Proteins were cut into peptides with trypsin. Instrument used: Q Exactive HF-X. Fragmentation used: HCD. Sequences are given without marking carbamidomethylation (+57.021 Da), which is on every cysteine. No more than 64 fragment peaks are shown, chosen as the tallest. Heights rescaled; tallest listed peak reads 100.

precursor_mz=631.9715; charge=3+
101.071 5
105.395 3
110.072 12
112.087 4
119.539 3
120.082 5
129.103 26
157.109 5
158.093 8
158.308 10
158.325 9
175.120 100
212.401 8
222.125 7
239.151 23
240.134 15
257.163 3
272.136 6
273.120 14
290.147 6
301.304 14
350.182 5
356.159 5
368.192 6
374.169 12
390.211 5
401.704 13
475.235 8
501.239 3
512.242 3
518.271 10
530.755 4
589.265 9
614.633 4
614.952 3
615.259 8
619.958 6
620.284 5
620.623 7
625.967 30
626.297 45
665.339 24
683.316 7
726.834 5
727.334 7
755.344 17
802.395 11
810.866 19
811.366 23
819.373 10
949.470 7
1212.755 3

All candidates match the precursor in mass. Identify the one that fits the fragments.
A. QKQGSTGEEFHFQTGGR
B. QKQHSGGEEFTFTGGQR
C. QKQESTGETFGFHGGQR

Pick A, QKQGSTGEEFHFQTGGR.

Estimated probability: 99%
Marked peaks: y1 +R (175.120), y4 +TGG (390.211), y5 +Q (518.271), y6 +F (665.339), y7 +H (802.395), y7^2 (401.704), y8 +F (949.470), y8^2 (475.235), y12^2 (683.316), y13^2 +S (726.834), y14^2 +G (755.344), y15^2 +Q (819.373), b2 +QK (257.163), y1-H2O (157.109), y1-NH3 (158.093), y3-NH3 (272.136), y5-NH3 (501.239), y9-H2O^2 (530.755), y15-NH3^2 (810.866), b2-H2O (239.151), b2-NH3 (240.134), b3-NH3 (368.192), a1 (101.071), precursor-H2O^3 (625.967), precursor-NH3^3 (626.297), QGS internal (273.120), QGST internal (374.169), H immonium (110.072), R-NH3 immonium (112.087), F immonium (120.082), y13^2 13C (727.334), y15-NH3^2 13C (811.366)